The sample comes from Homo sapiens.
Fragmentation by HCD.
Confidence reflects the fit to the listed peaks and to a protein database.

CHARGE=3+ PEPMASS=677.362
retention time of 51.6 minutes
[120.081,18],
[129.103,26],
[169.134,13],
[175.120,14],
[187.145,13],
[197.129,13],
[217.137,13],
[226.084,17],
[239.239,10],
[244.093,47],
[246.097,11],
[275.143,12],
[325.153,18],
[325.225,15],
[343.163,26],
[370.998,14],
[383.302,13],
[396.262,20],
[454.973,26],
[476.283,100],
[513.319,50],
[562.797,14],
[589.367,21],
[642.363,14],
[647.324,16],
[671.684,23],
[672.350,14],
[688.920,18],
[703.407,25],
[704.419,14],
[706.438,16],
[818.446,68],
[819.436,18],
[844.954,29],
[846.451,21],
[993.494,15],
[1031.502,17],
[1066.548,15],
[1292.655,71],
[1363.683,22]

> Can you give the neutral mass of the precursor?
M = (m/z − 1.00728) × 3 = 2029.064 Da.

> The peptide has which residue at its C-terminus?
Arginine (R).

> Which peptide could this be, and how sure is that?
1. QDVPVKAPETFDNITISR (prob. 99%)

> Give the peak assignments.
175.120  y1 +R
476.283  y4 +TIS
589.367  y5 +I
703.407  y6 +N
818.446  y7 +D
1066.548  y9 +TF
1292.655  y11 +PE
1363.683  y12 +A
244.093  b2 +QD
343.163  b3 +V
226.084  b2-H2O
325.153  b3-H2O
671.684  p-NH3^3
169.134  internal VP-CO
197.129  internal VP
325.225  internal PVK
396.262  internal PVKA
120.081  imm(F)